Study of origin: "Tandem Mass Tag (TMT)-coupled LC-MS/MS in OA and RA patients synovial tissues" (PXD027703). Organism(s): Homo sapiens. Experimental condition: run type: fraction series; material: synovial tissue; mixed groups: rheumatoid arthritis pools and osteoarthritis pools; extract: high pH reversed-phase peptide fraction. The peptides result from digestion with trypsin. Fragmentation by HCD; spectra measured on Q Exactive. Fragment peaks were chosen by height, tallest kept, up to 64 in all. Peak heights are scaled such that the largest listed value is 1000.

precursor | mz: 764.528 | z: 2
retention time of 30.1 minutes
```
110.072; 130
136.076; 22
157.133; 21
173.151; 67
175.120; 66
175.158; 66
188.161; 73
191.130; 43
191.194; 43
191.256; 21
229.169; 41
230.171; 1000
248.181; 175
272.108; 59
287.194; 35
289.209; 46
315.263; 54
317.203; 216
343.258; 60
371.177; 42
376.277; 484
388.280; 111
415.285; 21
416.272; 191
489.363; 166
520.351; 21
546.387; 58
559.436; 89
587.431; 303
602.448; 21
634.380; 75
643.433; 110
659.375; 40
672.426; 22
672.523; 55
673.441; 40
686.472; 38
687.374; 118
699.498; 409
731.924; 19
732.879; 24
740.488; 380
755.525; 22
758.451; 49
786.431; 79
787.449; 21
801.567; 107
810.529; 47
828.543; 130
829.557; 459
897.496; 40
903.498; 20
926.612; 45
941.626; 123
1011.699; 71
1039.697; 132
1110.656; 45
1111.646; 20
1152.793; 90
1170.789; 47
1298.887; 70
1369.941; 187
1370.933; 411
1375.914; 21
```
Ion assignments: y1 = 376.277, y2 = 489.363, y3 = 602.448, y4 = 699.498, y5 = 828.543, y6 = 941.626, b1 = 587.431, b3 = 829.557, b4 = 926.612, b5 = 1039.697, b5^2 = 520.351, b6 = 1152.793, y5-H2O = 810.529, a1 = 559.436, a2 = 672.523, a3 = 801.567, a5 = 1011.699, precursor-H2O^2 = 755.525, cleaved tag = 230.171
Best hit: (+229.16)-K(+229.16)LEPILK(+229.16) - 0.99
PTMs: a TMT 6/10/11-plex tag on the N-terminus, a TMT 6/10/11-plex tag on K1 and a TMT 6/10/11-plex tag on K7
Elemental formula: C64[13C]12H133N12[15N]3O16
Theoretical neutral mass: 1527.0368 Da
Explained intensity: 52%
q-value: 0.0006
Residues the ladder does not order: none